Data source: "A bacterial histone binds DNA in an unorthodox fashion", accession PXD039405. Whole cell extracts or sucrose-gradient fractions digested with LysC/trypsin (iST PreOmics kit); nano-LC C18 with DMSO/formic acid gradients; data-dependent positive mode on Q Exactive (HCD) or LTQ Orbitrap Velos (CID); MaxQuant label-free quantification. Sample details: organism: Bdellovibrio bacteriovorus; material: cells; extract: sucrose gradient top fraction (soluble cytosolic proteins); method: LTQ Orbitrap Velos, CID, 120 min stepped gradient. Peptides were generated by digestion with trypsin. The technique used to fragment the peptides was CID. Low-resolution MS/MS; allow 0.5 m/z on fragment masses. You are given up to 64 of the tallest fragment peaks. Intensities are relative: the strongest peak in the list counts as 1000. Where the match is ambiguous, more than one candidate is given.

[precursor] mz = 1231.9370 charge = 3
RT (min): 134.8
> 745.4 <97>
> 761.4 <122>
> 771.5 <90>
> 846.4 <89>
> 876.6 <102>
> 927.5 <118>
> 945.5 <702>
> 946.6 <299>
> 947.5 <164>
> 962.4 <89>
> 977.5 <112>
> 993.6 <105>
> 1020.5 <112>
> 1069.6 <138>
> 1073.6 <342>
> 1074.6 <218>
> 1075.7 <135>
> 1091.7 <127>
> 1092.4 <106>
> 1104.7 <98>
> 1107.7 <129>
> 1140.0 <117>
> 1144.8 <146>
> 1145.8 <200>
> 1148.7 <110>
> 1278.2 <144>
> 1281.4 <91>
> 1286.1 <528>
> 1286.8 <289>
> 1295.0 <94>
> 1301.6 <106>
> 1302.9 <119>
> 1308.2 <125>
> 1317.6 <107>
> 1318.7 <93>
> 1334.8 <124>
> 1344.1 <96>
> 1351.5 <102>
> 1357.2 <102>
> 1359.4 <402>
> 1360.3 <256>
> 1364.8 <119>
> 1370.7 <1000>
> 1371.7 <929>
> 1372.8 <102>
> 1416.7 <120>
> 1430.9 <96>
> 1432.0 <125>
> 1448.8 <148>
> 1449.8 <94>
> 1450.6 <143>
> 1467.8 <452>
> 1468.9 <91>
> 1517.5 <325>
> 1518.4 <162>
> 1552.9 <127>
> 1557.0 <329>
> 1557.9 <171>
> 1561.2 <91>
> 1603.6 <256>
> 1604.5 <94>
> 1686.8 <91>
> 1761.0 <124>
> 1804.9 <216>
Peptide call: MPNFTAVTDFPLNPTGK[Carboxymethyl]TM[Oxidation]WPEAGAPGAFIAVDR
Match probability: 0.35
Observed mass: 3692.789 Da
Assigned peaks:
b7: 761.4
y9: 945.5
y9 M+1: 946.6
b9: 977.5
b19^2+: 1069.6
y11: 1073.6
y11 M+1: 1074.6
y12: 1144.8
y24^2+: 1286.1
b12: 1334.8
y25^2+: 1359.4
y14: 1370.7
y14 M+1: 1371.7
y26^2+: 1416.7
b13: 1448.8
b13 M+1: 1449.8
y15: 1557.0
y15 M+1: 1557.9
b29^2+: 1561.2
b16-NH3 or y16-NH3: 1686.8
y17: 1804.9